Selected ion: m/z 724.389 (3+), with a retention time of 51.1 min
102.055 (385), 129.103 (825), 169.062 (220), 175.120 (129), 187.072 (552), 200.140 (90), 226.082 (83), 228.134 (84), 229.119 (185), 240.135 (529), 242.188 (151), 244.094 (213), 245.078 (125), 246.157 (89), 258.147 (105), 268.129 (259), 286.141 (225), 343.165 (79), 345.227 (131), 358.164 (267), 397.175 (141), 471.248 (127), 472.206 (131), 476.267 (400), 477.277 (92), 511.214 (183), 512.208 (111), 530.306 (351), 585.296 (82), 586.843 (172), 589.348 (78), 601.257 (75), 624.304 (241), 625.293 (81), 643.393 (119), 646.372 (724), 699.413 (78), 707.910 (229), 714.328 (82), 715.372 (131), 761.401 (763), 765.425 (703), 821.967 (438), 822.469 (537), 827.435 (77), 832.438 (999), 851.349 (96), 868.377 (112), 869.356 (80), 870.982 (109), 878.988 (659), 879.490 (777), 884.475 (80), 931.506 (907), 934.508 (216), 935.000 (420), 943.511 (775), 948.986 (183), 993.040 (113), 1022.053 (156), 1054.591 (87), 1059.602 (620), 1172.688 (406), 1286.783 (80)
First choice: EGVENLDEIIKVADGIMVAR
Probability correct: 99%
Share of listed intensity explained: 83% | Cleavages seen: 18 of 19 | From protein: Pyruvate kinase (SAMN02745219_02798, A0A1M6K6L6) | Residues: 222-241
Marked peaks: 102.055 -> a1+ | 169.062 -> b2-H2O+ | 175.120 -> y1+ | 187.072 -> b2+ | 200.140 -> int. NL-CO | 226.082 -> int. EN-H2O | 228.134 -> int. NL | 229.119 -> int. VE | 242.188 -> int. IK | 244.094 -> int. EN | 245.078 -> int. DE | 246.157 -> y2+ | 258.147 -> a3+ | 268.129 -> b3-H2O+ | 286.141 -> b3+ | 343.165 -> int. VEN | 345.227 -> y3+ | 358.164 -> int. LDE | 397.175 -> b4-H2O+ | 471.248 -> int. LDEI | 472.206 -> int. ENLD | 476.267 -> y4+ | 511.214 -> b5-H2O+ | 530.306 -> y10++ | 586.843 -> y11++ | 589.348 -> y5+ | 624.304 -> b6-H2O+ | 643.393 -> y12++ | 646.372 -> y6+ | 707.910 -> y13++ | 761.401 -> y7+ | 765.425 -> y14++ | 821.967 -> y15++ | 822.469 -> y15++ M+1 | 832.438 -> y8+ | 868.377 -> b8-H2O+ | 869.356 -> b8-NH3+ | 878.988 -> y16++ | 879.490 -> y16++ M+1 | 931.506 -> y9+ | 934.508 -> y17-H2O++ | 935.000 -> y17-NH3++ | 943.511 -> y17++ | 993.040 -> y18++ | 1059.602 -> y10+ | 1172.688 -> y11+

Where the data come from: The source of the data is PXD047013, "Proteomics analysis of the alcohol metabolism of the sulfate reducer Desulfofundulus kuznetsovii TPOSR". Sample source (organism): Desulfofundulus sp. TPOSR. The digesting enzyme was trypsin. Peptides were fragmented with HCD and the spectra were recorded on Orbitrap Exploris 480.